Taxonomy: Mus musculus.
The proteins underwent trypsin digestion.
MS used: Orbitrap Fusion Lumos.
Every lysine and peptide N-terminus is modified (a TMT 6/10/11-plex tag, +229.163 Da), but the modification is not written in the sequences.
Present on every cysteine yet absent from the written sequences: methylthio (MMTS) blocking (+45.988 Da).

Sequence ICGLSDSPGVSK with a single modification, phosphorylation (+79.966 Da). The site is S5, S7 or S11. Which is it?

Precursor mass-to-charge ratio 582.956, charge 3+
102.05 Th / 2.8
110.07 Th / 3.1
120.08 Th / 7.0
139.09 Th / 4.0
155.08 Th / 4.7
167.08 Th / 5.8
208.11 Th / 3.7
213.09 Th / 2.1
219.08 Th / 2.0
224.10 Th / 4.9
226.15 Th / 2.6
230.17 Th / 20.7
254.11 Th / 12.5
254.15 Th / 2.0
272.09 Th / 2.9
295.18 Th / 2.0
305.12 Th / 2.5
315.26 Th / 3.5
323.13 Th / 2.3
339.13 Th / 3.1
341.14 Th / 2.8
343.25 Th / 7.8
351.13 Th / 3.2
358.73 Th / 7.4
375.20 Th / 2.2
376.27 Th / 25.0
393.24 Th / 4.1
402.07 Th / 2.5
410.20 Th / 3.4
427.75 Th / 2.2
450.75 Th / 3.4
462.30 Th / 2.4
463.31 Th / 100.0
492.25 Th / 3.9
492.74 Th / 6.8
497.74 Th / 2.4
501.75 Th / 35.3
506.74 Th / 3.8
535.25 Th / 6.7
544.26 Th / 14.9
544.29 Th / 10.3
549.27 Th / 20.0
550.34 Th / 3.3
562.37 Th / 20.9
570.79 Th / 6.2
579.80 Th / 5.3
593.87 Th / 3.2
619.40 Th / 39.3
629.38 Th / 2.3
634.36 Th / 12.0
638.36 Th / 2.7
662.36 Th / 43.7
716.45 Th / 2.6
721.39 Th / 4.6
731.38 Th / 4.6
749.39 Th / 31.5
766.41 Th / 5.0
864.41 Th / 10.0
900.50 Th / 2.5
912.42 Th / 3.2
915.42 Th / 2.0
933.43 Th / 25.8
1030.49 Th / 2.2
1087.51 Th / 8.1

The evidence from b5+ at 749.39 and b6+ at 864.41 fits S7 and not S5. Looking at y2+ at 463.31, y3+ at 562.37 and y4+ at 619.40, the match is with S7, not with S11. The location is S7: ICGLSDS(ph)PGVSK.

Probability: 0.99
Assigned peaks: 376.27 = y1+ | 463.31 = y2+ | 562.37 = y3+ | 619.40 = y4+ | 716.45 = y5+ | 358.73 = y5++ | 343.25 = b1+ | 492.25 = b2+ | 549.27 = b3+ | 662.36 = b4+ | 749.39 = b5+ | 864.41 = b6+ | 393.24 = y6-H3PO4++ | 900.50 = y7-H3PO4+ | 450.75 = y7-H3PO4++ | 731.38 = b5-H2O+ | 933.43 = b7-H3PO4+ | 1030.49 = b8-H3PO4+ | 1087.51 = b9-H3PO4+ | 315.26 = a1+ | 634.36 = a4+ | 721.39 = a5+ | 155.08 = internal-PG | 254.15 = internal-PGV | 230.17 = intact tag